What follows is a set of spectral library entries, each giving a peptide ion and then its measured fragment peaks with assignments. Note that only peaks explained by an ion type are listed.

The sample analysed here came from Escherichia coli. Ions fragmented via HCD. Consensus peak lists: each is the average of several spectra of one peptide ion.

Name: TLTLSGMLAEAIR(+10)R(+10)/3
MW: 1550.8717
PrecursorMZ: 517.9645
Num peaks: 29
104.0528 12 Imm-M
167.1161 2 y1-H2O
187.1435 100 a2
189.0686 2 int GM
197.1278 4 b2-H2O
215.1383 16 b2
240.1334 3 int LSG-H2O
258.1439 2 int LSG
268.1815 2 y4^2
272.1231 2 int AEA
276.1002 5 int SGM
298.1750 3 b3-H2O
316.1855 2 b3
351.2368 2 y2
368.2210 1 y6^2
424.7632 3 y7^2
490.2832 1 y8^2
498.2899 2 b5-H2O
535.3563 3 y4
562.3096 11 y10^2
618.8513 4 y11^2
647.3689 2 y5-NH3
664.3992 3 y5
669.3750 7 y12^2
669.8765 8 y12^2 M+1
735.4354 5 y6
848.5186 2 y7
870.4714 2 b9-H2O
1123.6121 2 y10
Estimated confidence: confident, 99%

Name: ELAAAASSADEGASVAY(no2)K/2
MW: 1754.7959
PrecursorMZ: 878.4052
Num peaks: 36
129.1026 33 y1-H2O
130.0864 12 y1-NH3
143.0817 40 int AA
147.1127 27 y1
169.0975 16 int SV-H2O
171.1132 13 int VA
185.1282 11 int LA
187.1077 14 int SV
214.1184 83 int AAA
215.1397 87 a2
225.1234 20 b2-H2O
243.1340 72 b2
256.1661 13 int LAA
296.1606 95 b3-H2O
301.1524 28 int AAAS
314.1710 88 b3
327.2028 16 int LAAA
355.1624 22 y2
367.1980 70 b4-H2O
385.2089 40 b4
426.1994 47 y3
428.2515 16 a5
438.2356 41 b5-H2O
456.2461 38 b5
525.2652 28 y4
612.2986 50 y5
683.3332 16 y6
740.3635 46 y7
984.4272 49 y9
1055.4614 43 y10
1142.4991 62 y11
1211.5269 13 y12-H2O
1229.5284 100 y12
1300.5642 80 y13
1371.6090 49 y14
1442.6436 22 y15
Estimated confidence: confident, 99%

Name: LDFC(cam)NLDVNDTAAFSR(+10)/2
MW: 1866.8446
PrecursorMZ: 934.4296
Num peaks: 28
120.0806 100 Imm-F
133.0427 17 Imm-C(cam)
155.0811 6 int TA-H2O
173.0917 5 int TA
185.1269 26 y1
200.1388 8 int NL-CO
201.1228 14 a2
228.1336 9 int NL
229.1176 22 b2
235.1072 11 int FS
263.1017 6 int DF
272.1585 13 y2
275.0800 18 int C(cam)N
308.1055 13 int FC(cam)
376.1855 6 b3
388.1640 7 int C(cam)NL
419.2265 11 y3
422.1475 5 int FC(cam)N
423.1300 6 int DFC(cam)
490.2632 12 y4
561.3007 11 y5
662.3480 49 y6
777.3743 11 y7
891.4170 29 y8
990.4855 31 y9
1105.5118 35 y10
1218.5958 11 y11
1332.6377 8 y12
Estimated confidence: confident, 99%

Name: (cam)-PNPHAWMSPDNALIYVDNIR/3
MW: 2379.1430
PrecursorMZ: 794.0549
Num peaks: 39
175.1188 9 y1
185.0917 3 int SP
185.1282 4 int AL
199.1804 5 int LI-CO
207.1233 3 int PH-CO
213.0867 7 int PD
227.1749 3 int LI
235.1186 7 int PH
241.1292 12 a2
249.1592 5 int IY-CO
269.1240 39 b2
277.1541 3 int IY
306.1557 3 int PHA
327.1294 19 int PDN
349.1618 4 int NPH
398.1664 9 int PDNA
402.2451 22 y3
414.1610 5 int SPDN
503.2360 6 b4
517.2723 17 y4
574.2719 16 b5
616.3407 32 y5
623.2745 5 int PHAWM
652.7762 9 b11^2
688.2949 21 b12^2
710.3069 6 int PHAWMS
760.3511 12 b6
779.4033 100 y6
891.3926 15 b7
892.4869 75 y7
960.4106 10 b8-H2O
978.4246 19 b8
1005.5719 26 y8
1076.6055 5 y9
1190.5004 6 b10
1190.6508 3 y10
1304.5449 3 b11
1375.5850 7 b12
1488.6790 4 b13
Estimated confidence: fairly confident, 85%
Alternatives: PNPH(cam)AWMSPDNALIYVDNIR (doubtful, 15%)

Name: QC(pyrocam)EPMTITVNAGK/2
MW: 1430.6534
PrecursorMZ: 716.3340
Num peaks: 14
129.1025 100 y1-H2O
130.0871 43 y1-NH3
147.1131 64 y1
186.1234 20 y2-H2O
204.1339 22 y2
244.0738 17 a2
258.1447 17 y3-NH3
272.0707 54 b2
275.1723 17 y3
389.2177 34 y4
589.3321 53 y6
803.4570 30 y8
916.4985 36 y9-H2O
934.4963 18 y9
Estimated confidence: confident, 99%